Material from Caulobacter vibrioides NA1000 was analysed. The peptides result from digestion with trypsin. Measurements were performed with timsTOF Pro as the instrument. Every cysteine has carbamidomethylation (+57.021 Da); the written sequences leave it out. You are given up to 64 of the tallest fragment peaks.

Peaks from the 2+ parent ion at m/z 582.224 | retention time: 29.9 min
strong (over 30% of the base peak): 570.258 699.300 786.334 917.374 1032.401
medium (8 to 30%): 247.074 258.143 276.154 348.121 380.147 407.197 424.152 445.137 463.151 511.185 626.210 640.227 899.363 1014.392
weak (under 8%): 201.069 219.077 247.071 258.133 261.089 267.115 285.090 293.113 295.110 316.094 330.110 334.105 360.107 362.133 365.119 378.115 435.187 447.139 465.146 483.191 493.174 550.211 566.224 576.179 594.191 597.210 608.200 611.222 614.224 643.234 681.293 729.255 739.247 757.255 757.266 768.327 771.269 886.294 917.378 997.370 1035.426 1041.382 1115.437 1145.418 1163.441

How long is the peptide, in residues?
The peptide is 9 residues long.

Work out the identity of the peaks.
219.08 -> a2, 247.07 -> b2, 258.14 -> y2-H2O, 261.09 -> internal ME, 267.12 -> internal YM-CO, 276.15 -> y2, 293.11 -> internal EY, 295.11 -> internal YM, 316.09 -> internal DMS-H2O, 330.11 -> internal MSE-H2O, 334.11 -> internal DMS, 348.12 -> internal MSE, 360.11 -> b3-H2O, 362.13 -> internal SEY-H2O, 378.12 -> b3, 380.15 -> internal SEY, 407.20 -> y3, 424.15 -> internal EYM, 447.14 -> b4-H2O, 463.15 -> internal DMSE, 465.15 -> b4, 511.19 -> internal MSEY, 570.26 -> y4, 576.18 -> b5-H2O, 594.19 -> b5, 681.29 -> y5-H2O, 699.30 -> y5, 729.26 -> a6, 739.25 -> b6-H2O, 757.26 -> b6, 768.33 -> y6-H2O, 786.33 -> y6, 899.36 -> y7-H2O, 917.37 -> y7, 1014.39 -> y8-H2O, 1032.40 -> y8, 1163.44 -> precursor

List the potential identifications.
  MDMSEYMEK: 99%

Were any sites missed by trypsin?
It has none.